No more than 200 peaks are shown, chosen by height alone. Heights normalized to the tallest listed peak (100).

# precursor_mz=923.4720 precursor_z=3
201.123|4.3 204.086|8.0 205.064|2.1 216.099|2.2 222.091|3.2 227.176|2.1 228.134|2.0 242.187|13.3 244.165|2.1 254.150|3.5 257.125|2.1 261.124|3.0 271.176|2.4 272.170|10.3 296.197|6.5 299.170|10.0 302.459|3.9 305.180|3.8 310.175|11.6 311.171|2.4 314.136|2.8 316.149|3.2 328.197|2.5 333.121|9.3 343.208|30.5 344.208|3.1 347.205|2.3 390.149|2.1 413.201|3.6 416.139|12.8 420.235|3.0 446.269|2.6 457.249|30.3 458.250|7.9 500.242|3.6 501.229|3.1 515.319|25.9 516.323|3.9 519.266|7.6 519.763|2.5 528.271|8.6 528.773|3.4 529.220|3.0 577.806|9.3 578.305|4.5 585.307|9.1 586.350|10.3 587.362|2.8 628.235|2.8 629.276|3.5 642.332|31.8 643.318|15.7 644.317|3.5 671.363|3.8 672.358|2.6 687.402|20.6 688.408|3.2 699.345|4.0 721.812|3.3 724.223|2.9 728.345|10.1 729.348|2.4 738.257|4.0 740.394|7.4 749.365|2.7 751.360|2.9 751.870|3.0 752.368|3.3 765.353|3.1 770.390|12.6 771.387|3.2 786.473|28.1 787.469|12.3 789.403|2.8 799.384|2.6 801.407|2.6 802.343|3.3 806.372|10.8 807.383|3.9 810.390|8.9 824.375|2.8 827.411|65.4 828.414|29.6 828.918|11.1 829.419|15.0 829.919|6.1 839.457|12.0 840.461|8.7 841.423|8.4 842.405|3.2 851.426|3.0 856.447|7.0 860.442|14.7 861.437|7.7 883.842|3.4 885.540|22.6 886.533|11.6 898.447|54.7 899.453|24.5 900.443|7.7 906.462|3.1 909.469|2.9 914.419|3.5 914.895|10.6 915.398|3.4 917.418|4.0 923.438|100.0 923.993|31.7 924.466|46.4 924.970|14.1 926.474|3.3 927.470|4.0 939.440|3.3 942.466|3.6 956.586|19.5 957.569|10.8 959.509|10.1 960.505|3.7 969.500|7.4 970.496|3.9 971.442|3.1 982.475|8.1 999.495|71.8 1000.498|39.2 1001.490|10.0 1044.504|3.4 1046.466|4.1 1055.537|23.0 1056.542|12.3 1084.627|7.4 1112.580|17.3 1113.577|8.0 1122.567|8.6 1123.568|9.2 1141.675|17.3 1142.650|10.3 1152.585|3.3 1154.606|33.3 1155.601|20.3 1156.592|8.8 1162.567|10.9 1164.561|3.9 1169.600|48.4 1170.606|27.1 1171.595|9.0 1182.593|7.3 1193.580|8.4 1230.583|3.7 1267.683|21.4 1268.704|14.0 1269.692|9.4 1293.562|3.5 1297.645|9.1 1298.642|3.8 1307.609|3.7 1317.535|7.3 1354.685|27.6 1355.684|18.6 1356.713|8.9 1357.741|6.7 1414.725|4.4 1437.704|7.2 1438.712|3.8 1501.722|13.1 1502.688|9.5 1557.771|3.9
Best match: ANLKPTDVSEVIM[+15.9949]GQGLTAGQGQNPAR
Chance of being right: 0.99
PTMs: oxidation on M13; Elemental formula: C115H194N36O41S; Calculated mass: 2767.3923 Da; Error: +0.7 ppm; Matched intensity: 50%; Cleavages seen: 18 of 26; From protein: Uncharacterized protein (100123392, A0A7M7G7D5); Neutral mass: 2767.394 Da; Order not fixed by the main ion series: A1-L3, K4-D7, S9-E10, P25-R27
Peak assignments: 343.208 is y3+, 457.249 is y4+, 585.307 is y5+, 642.332 is y6+, 770.390 is y7+, 827.411 is y8+, 898.447 is y9+, 999.495 is y10+, 1112.580 is y11+, 1169.600 is y12+, 1297.645 is y13+, 1354.685 is y14+, 1501.722 is y15+, 751.360 is y15++, 299.170 is b3+, 740.394 is b7+, 839.457 is b8+, 420.235 is b8++, 1055.537 is b10+, 528.271 is b10++, 1154.606 is b11+, 577.806 is b11++, 1267.683 is b12+, 1414.725 is b13+, 810.390 is y8-NH3+, 982.475 is y10-NH3+, 1152.585 is y12-NH3+, 799.384 is y16-NH3++, 1162.567 is y23-H2O++, 254.150 is b5-NH3++, 909.469 is b9-NH3+, 519.266 is b10-H2O++, 699.345 is b13-NH3++, 927.470 is b18-NH3++, 271.176 is a3+, 205.064 is internal M[+15.9949]G, 228.134 is internal NL, 242.187 is internal LK, 257.125 is internal AGQ, 261.124 is internal IM[+15.9949], 314.136 is internal PTD, 316.149 is internal TDV, 333.121 is internal M[+15.9949]GQ, 413.201 is internal PTDV, 629.276 is internal PTDVSE, 344.208 is y3+ M+1, 458.250 is y4+ M+1, 519.763 is b10-H2O++ M+1, 528.773 is b10++ M+1, 578.305 is b11++ M+1, 771.387 is y7+ M+1, 828.414 is y8+ M+1, 829.419 is y8+ M+2, 899.453 is y9+ M+1, 1000.498 is y10+ M+1, 1056.542 is b10+ M+1, 1113.577 is y11+ M+1, 1155.601 is b11+ M+1, 1170.606 is y12+ M+1, 1298.642 is y13+ M+1, 1355.684 is y14+ M+1
Probably mixed in: ISLKPPGM[+15.9949]DNLTESQGQAVVTAPISAK, 3+, precursor 923.48. Ions: 201.123 is b2+, 305.180 is y3+, 515.319 is y5+, 687.402 is y7+, 786.473 is y8+, 840.461 is b8+, 885.540 is y9+

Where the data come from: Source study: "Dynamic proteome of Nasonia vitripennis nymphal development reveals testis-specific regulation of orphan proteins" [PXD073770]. Biological source: Nasonia vitripennis. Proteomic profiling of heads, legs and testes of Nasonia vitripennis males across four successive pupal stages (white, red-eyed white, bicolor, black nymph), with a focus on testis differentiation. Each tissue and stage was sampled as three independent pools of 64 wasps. Proteolysis: trypsin. Acquisition instrument: Q Exactive HF.